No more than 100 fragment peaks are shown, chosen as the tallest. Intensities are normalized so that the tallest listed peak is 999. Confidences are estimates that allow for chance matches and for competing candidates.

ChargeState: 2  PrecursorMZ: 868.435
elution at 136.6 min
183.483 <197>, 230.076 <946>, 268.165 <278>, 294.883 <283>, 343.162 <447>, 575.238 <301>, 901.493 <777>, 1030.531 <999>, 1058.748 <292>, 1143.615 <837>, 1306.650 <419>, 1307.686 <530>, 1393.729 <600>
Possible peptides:
1) DNLSYIEHIFEISR	highly likely
Mods: none
Theoretical neutral mass: 1734.8577 Da
Bonds covered: 5 of 13
Source protein: Astrocytic phosphoprotein PEA-15 (PEA15, Q15121)
Position in protein: 58-71
Stretches of unproven order: D1-N2, S4-Y5, H8-R14
What each peak is: y8 1030.531, b2 230.076, y9 1143.615, y7 901.493, y11 1393.729, b3 343.162, b5-H2O 575.238

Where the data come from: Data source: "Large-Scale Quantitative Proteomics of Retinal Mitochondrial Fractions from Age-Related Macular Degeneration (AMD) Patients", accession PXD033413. This one is from Homo sapiens. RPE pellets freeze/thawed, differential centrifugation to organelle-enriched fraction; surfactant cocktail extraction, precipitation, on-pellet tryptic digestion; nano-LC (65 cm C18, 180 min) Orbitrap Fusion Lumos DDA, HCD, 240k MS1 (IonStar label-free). Recorded for this sample: material: retinal pigment epithelium, organelle-enriched fraction; clinical group: early AMD (Minnesota Grading System stage 2). The digestion used trypsin. MS/MS acquired on Orbitrap Fusion Lumos.